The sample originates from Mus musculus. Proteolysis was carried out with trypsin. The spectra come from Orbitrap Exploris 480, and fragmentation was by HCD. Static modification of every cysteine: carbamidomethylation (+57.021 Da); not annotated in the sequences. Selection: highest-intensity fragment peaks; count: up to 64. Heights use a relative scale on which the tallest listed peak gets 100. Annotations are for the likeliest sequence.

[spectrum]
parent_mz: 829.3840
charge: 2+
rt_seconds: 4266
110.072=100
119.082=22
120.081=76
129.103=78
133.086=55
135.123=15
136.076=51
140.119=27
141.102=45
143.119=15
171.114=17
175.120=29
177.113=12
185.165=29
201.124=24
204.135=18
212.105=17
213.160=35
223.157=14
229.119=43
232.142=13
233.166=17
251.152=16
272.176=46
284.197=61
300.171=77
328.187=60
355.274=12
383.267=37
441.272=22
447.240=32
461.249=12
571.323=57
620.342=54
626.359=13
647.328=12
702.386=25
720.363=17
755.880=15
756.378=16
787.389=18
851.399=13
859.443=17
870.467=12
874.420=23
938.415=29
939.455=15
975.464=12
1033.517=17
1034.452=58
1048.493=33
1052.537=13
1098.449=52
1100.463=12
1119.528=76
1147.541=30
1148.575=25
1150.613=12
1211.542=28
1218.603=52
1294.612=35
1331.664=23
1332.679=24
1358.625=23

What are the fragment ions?
175.12: y1
647.33: y5
851.40: y7
938.42: y8
1098.45: y9
1211.54: y10
1358.63: y11
300.17: b2
447.24: b3
720.36: b5
787.39: y7-CH4SO
874.42: y8-CH4SO
1034.45: y9-CH4SO
1147.54: y10-CH4SO
1294.61: y11-CH4SO
272.18: a2
120.08: immonium F

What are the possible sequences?
LWFICSGM(ox)GTQWR, probability 0.99

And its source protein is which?
Fatty acid synthase (Fasn, P19096), residues 492 to 504.

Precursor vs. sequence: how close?
Calc. m/z 829.3843, error -0.4 ppm.